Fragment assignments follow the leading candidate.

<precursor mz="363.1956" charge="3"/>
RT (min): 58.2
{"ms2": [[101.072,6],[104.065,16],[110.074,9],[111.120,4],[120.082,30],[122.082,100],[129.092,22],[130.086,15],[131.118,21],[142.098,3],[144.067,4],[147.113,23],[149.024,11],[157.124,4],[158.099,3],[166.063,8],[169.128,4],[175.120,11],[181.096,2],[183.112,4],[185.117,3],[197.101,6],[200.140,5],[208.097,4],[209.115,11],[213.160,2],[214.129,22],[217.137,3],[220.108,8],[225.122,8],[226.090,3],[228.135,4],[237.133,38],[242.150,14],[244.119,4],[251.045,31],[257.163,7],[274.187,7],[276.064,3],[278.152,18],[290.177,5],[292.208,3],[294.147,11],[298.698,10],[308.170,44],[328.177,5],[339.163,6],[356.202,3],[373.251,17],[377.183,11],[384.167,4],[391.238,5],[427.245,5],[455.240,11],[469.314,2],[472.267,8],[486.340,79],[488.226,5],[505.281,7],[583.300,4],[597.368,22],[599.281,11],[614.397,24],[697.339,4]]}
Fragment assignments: 147.11 y1+, 278.15 y2+, 391.24 y3+, 505.28 y4+, 237.13 b2+, 308.17 b3+, 455.24 b4+, 583.30 b5+, 697.34 b6+, 130.09 y1-NH3+, 427.25 a4+, 101.07 Imm-Q, 110.07 Imm-H, 120.08 Imm-F
Leading candidate: VHAFQNLMK, probability 99%
Modified residues: none; Molecular formula: C49H78N14O12S; Bond coverage: 7 of 8; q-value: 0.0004; Source protein: 40s ribosomal protein S15, putative (GSPATT00000039001, Q6BFE0); Residues: 53-61; Observed mass: 1086.565 Da

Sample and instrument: Sample species: Paramecium tetraurelia. Conditions of this sample: material: whole-cell extract; time: beginning of sexual cycle (meiosis); medium: WGP medium, then starved; extract: anti-FLAG immunoprecipitate. Proteolysis was carried out with trypsin. Acquisition instrument: Q Exactive.